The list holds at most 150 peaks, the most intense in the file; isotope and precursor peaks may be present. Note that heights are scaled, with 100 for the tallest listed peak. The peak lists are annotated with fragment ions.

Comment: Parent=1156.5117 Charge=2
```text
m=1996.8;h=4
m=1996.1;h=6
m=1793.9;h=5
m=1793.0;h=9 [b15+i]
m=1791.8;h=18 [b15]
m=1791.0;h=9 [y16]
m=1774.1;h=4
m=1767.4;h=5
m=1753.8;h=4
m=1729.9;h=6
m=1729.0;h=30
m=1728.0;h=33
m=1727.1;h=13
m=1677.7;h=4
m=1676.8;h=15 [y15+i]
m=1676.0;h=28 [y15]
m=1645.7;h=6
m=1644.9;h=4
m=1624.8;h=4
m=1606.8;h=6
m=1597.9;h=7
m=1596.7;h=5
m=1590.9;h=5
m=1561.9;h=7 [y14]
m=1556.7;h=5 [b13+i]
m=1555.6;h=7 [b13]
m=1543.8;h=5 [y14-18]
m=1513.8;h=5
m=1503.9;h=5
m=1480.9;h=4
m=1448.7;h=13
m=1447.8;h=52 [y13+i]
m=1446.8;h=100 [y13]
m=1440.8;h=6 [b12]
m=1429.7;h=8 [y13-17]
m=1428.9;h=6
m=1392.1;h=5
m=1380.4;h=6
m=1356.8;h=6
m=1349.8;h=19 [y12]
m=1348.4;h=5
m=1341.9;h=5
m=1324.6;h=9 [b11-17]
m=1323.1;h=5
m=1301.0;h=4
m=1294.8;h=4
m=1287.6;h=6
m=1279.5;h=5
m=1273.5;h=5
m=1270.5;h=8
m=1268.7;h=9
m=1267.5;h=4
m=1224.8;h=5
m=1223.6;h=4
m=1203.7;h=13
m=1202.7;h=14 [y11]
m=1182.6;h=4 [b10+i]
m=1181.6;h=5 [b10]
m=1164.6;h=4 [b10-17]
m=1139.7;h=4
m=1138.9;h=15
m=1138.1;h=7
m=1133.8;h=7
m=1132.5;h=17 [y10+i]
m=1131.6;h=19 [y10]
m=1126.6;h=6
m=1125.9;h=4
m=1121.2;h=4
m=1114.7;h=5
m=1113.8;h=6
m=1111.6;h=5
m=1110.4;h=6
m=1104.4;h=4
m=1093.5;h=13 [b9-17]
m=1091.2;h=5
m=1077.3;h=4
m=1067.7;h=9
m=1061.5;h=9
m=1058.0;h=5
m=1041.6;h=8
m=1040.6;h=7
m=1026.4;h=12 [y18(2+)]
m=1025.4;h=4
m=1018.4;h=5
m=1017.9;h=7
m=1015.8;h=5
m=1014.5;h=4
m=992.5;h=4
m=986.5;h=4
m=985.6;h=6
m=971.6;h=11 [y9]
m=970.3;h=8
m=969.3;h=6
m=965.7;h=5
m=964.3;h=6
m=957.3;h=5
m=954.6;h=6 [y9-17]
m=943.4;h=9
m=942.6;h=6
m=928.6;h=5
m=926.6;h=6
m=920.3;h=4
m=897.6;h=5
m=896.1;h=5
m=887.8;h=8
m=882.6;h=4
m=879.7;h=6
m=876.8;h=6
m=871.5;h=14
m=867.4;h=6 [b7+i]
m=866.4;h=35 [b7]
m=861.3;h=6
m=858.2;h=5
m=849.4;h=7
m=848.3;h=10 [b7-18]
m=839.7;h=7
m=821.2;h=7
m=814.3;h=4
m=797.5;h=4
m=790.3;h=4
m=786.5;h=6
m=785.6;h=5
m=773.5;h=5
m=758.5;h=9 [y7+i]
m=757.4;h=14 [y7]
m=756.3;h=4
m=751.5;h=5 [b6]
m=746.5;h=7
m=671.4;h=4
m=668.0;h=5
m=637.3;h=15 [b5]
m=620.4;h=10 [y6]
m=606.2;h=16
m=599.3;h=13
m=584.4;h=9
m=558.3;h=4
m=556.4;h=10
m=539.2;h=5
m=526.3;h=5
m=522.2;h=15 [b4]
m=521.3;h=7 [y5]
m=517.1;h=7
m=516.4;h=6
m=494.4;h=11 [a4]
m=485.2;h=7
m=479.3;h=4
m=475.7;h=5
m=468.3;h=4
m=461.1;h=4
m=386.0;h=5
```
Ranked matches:
  MENFN[Deamidated]NDPFAC[Carbamidomethyl]VDHVGFAVK: 0.85
  MENFNN[Deamidated]DPFAC[Carbamidomethyl]VDHVGFAVK: 0.10
These differ only in where the modification sits.
Modified residues: deamidation on N5 and carbamidomethylation on C11
Molecular formula: C102H146N26O32S2
Calculated mass: 2311.0038 Da
Precursor mass error: +2.2 ppm
From protein: Methylmalonyl-CoA epimerase (H641_01898, U1FEA6)
Residues: 1-20
Organism: Cutibacterium granulosum
Measured neutral mass: 2311.009 Da
Stretches of unproven order: M1-E2, N3-F4, G16-K20

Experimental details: The sample analysed here came from Cutibacterium granulosum DSM 20700. The peptides come from proteins digested with trypsin. Acquisition: CID on Orbitrap Fusion Lumos. Fragment tolerance: 0.5 m/z.